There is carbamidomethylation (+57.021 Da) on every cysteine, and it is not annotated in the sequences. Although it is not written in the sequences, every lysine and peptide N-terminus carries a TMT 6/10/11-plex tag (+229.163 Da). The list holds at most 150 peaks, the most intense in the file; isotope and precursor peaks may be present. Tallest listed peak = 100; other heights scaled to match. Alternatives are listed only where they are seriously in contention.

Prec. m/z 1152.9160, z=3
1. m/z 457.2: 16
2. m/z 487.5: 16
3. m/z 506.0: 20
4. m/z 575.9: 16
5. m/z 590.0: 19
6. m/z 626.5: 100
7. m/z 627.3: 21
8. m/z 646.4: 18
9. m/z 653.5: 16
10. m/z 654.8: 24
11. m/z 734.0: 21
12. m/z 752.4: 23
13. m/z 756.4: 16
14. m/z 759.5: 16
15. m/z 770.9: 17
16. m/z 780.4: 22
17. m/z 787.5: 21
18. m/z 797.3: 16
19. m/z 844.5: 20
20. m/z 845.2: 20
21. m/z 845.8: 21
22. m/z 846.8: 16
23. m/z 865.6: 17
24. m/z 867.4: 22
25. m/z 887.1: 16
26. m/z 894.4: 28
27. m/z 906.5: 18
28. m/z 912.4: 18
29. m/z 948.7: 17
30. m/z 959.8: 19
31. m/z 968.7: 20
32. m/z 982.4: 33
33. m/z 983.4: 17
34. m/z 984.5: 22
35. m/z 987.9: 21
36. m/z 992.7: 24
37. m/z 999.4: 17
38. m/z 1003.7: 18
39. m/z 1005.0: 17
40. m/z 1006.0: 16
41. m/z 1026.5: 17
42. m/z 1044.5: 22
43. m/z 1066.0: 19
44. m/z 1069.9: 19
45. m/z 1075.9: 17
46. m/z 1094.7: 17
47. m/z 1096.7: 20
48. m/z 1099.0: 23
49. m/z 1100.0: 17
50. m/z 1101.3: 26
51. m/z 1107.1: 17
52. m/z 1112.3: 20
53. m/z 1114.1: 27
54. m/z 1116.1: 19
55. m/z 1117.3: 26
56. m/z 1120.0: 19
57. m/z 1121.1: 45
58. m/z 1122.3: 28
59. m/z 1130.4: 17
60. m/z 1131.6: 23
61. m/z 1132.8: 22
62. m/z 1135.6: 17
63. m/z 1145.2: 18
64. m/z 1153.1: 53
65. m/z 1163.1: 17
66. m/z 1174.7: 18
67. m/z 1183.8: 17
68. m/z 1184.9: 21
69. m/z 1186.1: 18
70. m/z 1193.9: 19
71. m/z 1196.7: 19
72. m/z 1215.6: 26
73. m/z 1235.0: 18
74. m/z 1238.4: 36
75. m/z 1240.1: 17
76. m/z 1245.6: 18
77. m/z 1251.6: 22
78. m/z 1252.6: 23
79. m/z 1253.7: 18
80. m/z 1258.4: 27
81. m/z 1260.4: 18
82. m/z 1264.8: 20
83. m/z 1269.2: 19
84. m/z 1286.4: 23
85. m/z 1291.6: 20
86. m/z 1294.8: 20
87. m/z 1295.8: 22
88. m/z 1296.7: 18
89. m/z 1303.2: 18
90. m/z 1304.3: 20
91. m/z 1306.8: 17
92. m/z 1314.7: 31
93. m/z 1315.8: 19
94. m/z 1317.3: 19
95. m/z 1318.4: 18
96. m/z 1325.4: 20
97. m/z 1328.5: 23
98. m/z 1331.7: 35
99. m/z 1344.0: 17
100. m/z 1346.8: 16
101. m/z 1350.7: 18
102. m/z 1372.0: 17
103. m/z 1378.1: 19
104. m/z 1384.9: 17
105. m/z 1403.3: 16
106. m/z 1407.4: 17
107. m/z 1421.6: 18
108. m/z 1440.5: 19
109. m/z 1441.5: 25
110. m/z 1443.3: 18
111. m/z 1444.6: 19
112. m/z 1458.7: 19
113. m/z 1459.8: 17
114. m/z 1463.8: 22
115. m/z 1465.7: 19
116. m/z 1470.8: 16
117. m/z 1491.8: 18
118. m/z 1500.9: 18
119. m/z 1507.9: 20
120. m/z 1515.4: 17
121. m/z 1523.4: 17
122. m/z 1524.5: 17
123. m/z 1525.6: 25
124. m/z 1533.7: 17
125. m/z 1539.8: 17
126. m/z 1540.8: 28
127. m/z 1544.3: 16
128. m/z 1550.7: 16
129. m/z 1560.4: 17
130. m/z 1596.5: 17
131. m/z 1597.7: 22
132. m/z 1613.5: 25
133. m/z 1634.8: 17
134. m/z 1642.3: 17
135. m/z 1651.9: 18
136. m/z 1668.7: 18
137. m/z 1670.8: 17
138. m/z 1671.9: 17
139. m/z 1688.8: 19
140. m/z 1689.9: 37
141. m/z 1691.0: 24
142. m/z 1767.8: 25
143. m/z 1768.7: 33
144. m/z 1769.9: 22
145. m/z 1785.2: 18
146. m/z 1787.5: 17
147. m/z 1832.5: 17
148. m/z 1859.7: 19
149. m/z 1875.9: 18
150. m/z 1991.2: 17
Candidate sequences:
- EFFVDDSEEIVEVPQPDPNQPKPEGR selected as M+1: favoured, 70%
- EFFVDDSEEIVEVPQ[Deamidated]PDPNQPKPEGR: outside chance, 10%
Annotated peaks, taking the likeliest candidate: 626.5 y9++, 1768.7 b13 iso1, 982.4 b6, 894.4 y14++ or y6-H2O, 1767.8 b13, 752.4 b4, 867.4 b5, 1463.8 y11, 1251.6 y9, 845.2 y13++, 1688.8 y13, 1668.7 b12, 912.4 y6, 983.4 b6 iso1, 1539.8 b11

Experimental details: The sample under study is from Homo sapiens. Peptides were generated by digestion with trypsin. Instrument: Orbitrap Fusion (fragmentation by CID). MS2 resolution: low (0.5 m/z tolerance).